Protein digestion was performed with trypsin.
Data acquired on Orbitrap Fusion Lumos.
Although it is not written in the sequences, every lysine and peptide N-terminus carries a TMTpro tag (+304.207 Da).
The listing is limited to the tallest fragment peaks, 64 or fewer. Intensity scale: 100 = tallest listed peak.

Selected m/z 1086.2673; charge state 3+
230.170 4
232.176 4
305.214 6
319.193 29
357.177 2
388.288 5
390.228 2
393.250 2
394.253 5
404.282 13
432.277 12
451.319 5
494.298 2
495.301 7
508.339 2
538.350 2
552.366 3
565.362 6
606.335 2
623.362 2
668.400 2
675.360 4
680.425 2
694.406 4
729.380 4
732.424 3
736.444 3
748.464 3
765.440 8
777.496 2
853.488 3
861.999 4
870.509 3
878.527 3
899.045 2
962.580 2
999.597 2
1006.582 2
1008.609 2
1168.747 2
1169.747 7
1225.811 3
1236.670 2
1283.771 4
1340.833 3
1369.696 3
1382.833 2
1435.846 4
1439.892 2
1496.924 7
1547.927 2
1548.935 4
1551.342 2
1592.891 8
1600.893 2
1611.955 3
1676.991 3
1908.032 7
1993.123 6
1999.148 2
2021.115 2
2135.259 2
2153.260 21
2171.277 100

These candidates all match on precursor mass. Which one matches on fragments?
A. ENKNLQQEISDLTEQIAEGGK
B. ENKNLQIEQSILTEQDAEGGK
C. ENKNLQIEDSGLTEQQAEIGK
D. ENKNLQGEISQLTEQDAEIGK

Which one? A, ENKNLQQEISDLTEQIAEGGK.

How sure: 99%
Annotation: 451.319 = y1 | 508.339 = y2 | 565.362 = y3 | 694.406 = y4 | 765.440 = y5 | 878.527 = y6 | 1006.582 = y7 | 1236.670 = y9 | 668.400 = b6++ | 732.424 = b7++ | 1592.891 = b8 | 853.488 = b9++ | 1908.032 = b11 | 2021.115 = b12 | 962.580 = b3-H2O | 1993.123 = a12 | 305.214 = tag ion